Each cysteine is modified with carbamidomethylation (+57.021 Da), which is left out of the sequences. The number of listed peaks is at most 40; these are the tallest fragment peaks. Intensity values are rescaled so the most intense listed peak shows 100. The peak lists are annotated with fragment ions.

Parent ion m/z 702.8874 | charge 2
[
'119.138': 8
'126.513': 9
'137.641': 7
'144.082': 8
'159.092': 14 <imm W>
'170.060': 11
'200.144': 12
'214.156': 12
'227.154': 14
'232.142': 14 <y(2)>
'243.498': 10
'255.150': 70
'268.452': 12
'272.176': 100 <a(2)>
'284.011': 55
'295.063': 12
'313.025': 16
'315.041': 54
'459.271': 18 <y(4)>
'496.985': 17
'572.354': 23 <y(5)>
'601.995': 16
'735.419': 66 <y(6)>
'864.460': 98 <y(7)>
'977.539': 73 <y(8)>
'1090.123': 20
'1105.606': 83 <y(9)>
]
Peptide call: WIQIEYLNIGR
Match probability: 0.99
Modified residues: none
Elemental formula: C66H101N17O17
Calculated monoisotopic mass: 1403.7561 Da
Source protein: Kelch-like protein 6 (KLHL6, Q8WZ60)
Location: 401-411
Stretches of unproven order: W1-I2, N8-I9, G10-R11

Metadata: The sample derives from Homo sapiens. The digesting enzyme was trypsin. Fragmented by HCD.